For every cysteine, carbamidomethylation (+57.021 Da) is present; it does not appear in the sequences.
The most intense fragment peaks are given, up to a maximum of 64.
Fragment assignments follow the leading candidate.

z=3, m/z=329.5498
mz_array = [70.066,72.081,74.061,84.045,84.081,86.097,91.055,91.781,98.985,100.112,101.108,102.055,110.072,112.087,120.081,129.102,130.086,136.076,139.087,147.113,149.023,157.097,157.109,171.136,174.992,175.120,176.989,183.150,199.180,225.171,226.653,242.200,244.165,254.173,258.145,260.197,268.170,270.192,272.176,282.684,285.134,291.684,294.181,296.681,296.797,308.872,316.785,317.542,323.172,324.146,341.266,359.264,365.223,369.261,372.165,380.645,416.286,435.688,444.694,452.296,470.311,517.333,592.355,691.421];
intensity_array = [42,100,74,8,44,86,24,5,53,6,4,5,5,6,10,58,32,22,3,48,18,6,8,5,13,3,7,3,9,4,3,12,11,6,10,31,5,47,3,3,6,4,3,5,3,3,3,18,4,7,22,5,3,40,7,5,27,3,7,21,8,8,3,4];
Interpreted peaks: {"immonium V": 72.081, "y1^2": 74.061, "immonium K-17": 84.081, "immonium L/I": 86.097, "immonium K": 101.108, "immonium R-17": 112.087, "y1-18": 129.102, "y1-17": 130.086, "y1": 147.113, "int GV": 157.097, "b4-18^2": 226.653, "a2": 242.200, "int TGV": 258.145, "y2": 260.197, "b2": 270.192, "a3": 341.266, "y3": 359.264, "b3": 369.261, "y4": 416.286, "b4-18": 452.296, "b4": 470.311, "y5": 517.333}
Best match: RLVTTGVLK (confident, 99%)
Modified residues: none
Backbone bonds with an ion: 7 of 8
Order taken from the database: R1-L2

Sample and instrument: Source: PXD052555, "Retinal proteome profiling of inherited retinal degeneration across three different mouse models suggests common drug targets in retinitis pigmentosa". Material from Mus musculus was analysed. Recorded for this sample: material: retina; genotype: wild type; health: healthy; time: postnatal day 38; setting: dark rearing to postnatal day 28, then cyclic light rearing for 9 days; sex: male. Proteins were subjected to digestion with trypsin. Fragmentation was carried out by HCD, with Q Exactive as the instrument.